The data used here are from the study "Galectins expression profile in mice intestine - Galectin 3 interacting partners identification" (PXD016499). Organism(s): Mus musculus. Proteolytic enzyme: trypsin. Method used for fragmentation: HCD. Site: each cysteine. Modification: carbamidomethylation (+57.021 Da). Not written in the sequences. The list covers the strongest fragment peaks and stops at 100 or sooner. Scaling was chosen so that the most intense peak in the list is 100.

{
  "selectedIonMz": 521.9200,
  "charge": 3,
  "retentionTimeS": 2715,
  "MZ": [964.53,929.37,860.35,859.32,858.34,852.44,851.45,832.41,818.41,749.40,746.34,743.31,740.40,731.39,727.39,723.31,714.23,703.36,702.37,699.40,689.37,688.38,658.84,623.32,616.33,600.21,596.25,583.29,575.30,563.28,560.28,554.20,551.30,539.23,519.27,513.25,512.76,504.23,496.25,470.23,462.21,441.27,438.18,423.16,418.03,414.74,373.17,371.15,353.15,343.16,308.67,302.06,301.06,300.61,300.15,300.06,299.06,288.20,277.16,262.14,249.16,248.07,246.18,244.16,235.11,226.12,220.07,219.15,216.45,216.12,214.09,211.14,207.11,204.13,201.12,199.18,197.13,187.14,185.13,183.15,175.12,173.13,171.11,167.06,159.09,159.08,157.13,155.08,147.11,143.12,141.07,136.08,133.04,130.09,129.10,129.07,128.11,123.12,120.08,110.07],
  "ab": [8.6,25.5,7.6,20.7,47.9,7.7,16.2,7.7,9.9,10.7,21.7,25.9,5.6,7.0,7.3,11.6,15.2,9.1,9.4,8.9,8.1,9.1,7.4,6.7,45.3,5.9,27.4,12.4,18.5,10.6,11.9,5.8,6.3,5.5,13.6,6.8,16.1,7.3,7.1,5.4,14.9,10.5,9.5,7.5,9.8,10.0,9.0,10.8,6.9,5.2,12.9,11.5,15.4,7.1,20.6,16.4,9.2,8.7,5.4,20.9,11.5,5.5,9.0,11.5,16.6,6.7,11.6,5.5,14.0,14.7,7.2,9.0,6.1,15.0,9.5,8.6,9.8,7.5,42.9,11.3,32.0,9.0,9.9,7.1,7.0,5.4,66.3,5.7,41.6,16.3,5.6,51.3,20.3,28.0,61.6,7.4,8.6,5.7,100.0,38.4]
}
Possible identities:
1) CSASGHLYILAEDK	near certain, 99%
Calculated mass: 1562.7399 Da; Error: -1.1 ppm; Bonds covered: 11 of 13; Protein match: Isoleucine--tRNA ligase, mitochondrial (Iars2, Q8BIJ6); Protein positions: 323-336; Organism: Mus musculus; Observed mass: 1562.738 Da
Matched peaks: {"immonium H": 110.07, "y1-H2O": 129.10, "y1-NH3": 130.09, "a1": 133.04, "immonium Y": 136.08, "y1": 147.11, "a2": 220.07, "b2": 248.07, "y2": 262.14, "b6²⁺": 300.61, "int. ASGH": 353.15, "y3-H2O": 373.17, "y4": 462.21, "y9²⁺": 551.30, "y5": 575.30, "b6": 600.21, "y11²⁺": 623.32, "y12²⁺": 658.84, "y6": 688.38, "y13²⁺": 702.37, "y7": 851.45, "b8-H2O": 858.34, "y8": 964.53}
Another precursor seems to contribute: LADFGTCMK, 2+, precursor 521.74. Ions: b2 185.13, b3 300.15, y3 438.18, y4 539.23, y5 596.25, y6 743.31